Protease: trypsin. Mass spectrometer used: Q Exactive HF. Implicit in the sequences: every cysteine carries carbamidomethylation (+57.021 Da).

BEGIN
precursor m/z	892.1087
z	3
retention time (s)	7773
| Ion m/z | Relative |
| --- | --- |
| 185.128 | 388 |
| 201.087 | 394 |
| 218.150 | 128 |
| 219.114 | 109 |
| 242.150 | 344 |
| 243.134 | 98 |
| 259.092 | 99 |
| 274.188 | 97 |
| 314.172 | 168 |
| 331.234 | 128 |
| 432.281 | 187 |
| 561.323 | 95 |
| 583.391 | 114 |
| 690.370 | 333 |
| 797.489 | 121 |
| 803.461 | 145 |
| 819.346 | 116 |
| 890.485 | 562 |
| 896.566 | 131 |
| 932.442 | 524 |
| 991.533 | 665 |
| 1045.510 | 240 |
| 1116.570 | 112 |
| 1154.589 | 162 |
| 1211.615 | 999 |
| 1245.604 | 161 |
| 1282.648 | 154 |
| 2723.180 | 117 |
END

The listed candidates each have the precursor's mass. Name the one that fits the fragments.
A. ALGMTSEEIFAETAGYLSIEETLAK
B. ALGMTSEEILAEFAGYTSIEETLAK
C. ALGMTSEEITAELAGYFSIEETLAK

Final answer: B, ALGMTSEEILAEFAGYTSIEETLAK. For the b and y ions, the match counts are 12 for A, 18 for B and 12 for C.

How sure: 0.99
Assignments: 1211.615: y11, 991.533: y9, 890.485: y8, 932.442: b9, 201.087: int(AE), 185.128: b2, 242.150: b3, 690.370: y6, 1045.510: b10, 432.281: y4, 314.172: int(LAE), 1154.589: y10, 1245.604: b12, 1282.648: y12, 803.461: y7, 331.234: y3, 218.150: y2, 819.346: b8, 1116.570: b11, 219.114: int(FA), 259.092: int(EE), 243.134: int(EI), 561.323: y5